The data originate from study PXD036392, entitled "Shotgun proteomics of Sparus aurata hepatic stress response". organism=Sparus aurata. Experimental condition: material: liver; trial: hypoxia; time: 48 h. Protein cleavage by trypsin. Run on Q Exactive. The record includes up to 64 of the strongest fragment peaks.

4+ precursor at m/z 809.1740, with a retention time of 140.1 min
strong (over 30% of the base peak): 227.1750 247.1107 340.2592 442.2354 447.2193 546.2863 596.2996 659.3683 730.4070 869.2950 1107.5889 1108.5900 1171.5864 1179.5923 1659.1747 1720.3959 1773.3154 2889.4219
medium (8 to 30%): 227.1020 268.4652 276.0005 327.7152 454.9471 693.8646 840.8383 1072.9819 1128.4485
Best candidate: LLIVYPWTQRHFSGFGDISTNAAIVANDK (0.60)
Measured neutral mass: 3232.667 Da
Peaks accounted for: y4 at 447.2193, y5 at 546.2863, y7 at 730.4070, b2 at 227.1750, y6 at 659.3683, b3 at 340.2592